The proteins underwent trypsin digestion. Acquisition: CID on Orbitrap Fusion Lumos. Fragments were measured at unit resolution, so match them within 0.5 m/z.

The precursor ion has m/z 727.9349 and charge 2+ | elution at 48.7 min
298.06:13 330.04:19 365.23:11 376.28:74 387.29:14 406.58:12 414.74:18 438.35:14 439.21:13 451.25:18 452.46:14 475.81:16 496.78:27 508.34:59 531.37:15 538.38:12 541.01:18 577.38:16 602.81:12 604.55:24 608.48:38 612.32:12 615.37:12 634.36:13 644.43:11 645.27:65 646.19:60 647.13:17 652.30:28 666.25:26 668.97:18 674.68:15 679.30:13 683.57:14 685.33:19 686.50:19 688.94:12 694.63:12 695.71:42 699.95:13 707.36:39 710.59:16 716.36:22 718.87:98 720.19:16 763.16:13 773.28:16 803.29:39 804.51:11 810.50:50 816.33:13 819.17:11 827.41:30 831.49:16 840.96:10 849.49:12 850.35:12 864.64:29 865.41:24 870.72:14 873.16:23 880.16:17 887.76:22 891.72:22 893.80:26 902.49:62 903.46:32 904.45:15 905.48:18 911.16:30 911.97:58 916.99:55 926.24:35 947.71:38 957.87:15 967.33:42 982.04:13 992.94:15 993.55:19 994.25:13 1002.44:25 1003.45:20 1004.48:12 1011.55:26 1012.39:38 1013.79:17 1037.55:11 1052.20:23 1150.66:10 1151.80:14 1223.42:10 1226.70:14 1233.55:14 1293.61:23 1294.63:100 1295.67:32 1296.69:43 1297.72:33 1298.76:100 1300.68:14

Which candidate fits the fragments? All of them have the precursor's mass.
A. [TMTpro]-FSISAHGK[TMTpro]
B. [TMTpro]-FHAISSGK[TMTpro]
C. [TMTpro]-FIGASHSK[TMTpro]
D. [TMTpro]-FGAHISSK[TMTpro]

Candidate A.

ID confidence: 99%
Identified fragments: {"y1": 451.25, "y2": 508.34, "b3-H2O": 634.36, "y3": 645.27, "b3": 652.30, "y4": 716.36, "prec-H2O^2+": 718.87, "y5": 803.29, "b5": 810.50, "b6": 947.71}